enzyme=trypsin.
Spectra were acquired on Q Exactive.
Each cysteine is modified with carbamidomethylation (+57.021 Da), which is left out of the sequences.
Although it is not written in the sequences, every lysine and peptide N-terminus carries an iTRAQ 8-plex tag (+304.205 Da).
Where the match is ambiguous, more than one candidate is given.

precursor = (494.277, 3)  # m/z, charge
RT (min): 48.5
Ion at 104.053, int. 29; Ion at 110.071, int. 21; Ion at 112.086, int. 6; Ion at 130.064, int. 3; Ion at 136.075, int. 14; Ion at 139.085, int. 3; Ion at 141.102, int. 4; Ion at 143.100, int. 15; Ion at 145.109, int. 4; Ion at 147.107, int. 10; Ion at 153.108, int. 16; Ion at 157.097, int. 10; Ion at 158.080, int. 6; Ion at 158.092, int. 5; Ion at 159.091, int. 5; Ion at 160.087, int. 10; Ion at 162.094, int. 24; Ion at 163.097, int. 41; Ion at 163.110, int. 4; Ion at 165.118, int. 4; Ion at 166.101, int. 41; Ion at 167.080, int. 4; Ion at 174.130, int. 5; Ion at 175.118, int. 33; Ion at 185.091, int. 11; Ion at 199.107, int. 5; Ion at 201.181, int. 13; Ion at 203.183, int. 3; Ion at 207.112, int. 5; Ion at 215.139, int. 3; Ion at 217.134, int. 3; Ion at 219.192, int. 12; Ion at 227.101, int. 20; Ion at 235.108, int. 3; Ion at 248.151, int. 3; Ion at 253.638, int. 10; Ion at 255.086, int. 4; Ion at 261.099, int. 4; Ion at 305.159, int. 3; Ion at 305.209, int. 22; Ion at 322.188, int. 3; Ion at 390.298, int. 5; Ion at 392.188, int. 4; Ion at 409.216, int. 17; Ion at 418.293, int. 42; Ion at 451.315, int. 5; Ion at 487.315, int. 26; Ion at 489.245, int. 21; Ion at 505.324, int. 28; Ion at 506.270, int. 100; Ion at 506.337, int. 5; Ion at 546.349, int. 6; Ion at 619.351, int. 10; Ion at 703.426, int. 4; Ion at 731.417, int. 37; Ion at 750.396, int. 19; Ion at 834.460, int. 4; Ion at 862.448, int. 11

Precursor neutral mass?
Result 1479.809 Da; calc: (m/z − 1.00728) × 3.

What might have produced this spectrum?
ISPEMIPSFR [confident, 99%]

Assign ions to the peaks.
M immonium = 104.053; R-NH3 immonium = 112.086; internal SP-CO = 157.097; y1-NH3 = 158.092; internal SP-H2O = 167.080; y1 = 175.118; internal SP = 185.091; internal PE-CO = 199.107; internal SF-CO = 207.112; internal PE = 227.101; internal SF = 235.108; y4 2+ = 253.638; y2-NH3 = 305.159; intact tag = 305.209; y2 = 322.188; a1 = 390.298; y3-NH3 = 392.188; y3 = 409.216; b1 = 418.293; b2-H2O = 487.315; y4-NH3 = 489.245; b2 = 505.324; y4 = 506.270; y5 = 619.351; a4 = 703.426; b4 = 731.417; y6 = 750.396; a5 = 834.460; b5 = 862.448

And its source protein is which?
Complement component 4 (C4B, A0A3Q9U2V6), residues 511 to 520.

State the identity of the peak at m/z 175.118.
The peak at m/z 175.118 is y1: the last residue (R), charge 1+.

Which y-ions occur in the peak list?
y1, y2, y3, y4, y5 and y6.